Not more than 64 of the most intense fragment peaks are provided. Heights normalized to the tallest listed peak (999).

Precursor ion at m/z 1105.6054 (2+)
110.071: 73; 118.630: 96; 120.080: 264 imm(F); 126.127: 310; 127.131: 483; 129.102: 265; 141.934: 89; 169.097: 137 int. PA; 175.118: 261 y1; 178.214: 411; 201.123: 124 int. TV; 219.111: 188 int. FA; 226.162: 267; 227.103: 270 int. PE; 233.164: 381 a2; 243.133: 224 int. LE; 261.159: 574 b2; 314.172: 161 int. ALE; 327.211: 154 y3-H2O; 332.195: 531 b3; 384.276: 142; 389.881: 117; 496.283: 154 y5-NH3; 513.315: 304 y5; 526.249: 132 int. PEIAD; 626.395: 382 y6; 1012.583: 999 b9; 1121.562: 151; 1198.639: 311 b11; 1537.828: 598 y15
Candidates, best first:
1. LFALEVPEIADGTVEIPAVAR, 90%
Mods: none | Matched intensity: 72% | Cleavages seen: 8 of 20 | Organism: Actinosynnema pretiosum | Precursor neutral mass: 2209.196 Da

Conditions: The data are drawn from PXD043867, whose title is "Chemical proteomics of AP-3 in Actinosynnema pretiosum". Species of origin: Actinosynnema pretiosum. The study asks which proteins of the ansamitocin P-3 (AP-3) producer Actinosynnema pretiosum bind its own product. Cell lysates were photo-crosslinked with an AP-3-derived diazirine-alkyne probe (QG-YNE) or a control probe lacking AP-3 (dead-YNE), enriched on streptavidin, and compared by TMT 2-plex in three assays with different UV exposure times. Sample conditions: strain: ATCC 31280; material: mycelium cell lysate; genotype: wild type; extract: photoaffinity probe pull-down, streptavidin enrichment; tmt mix: dead-YNE control probe (126) and QG-YNE AP-3 probe (127). Proteolysis was carried out with trypsin. Instrument: Orbitrap Fusion Lumos (fragmentation by HCD).